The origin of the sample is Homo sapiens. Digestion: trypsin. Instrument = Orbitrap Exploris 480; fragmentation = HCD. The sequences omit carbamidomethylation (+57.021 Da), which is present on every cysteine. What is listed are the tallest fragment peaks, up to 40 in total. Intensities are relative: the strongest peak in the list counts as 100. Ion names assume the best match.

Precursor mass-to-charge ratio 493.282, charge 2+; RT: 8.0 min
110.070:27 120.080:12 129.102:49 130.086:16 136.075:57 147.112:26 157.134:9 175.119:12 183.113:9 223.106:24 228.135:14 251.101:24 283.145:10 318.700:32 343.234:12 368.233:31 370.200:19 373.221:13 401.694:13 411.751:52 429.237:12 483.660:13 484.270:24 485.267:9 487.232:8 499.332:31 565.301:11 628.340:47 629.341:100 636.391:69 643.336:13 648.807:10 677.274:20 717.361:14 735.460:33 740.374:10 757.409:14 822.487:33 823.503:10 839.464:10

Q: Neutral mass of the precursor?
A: It comes to 984.549 Da, via (m/z − 1.00728) × 2.

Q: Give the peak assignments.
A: 110.070 imm(H), 129.102 y1-H2O, 130.086 y1-NH3, 136.075 imm(Y), 147.112 y1, 223.106 a2, 251.101 b2, 318.700 y5 2+, 343.234 y3, 368.233 y6 2+, 411.751 y7 2+, 484.270 prec-H2O 2+, 487.232 b4, 499.332 y4, 636.391 y5, 643.336 b5, 735.460 y6, 740.374 b6, 822.487 y7, 839.464 b7

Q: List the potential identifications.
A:
  YSVHRPVK | 99%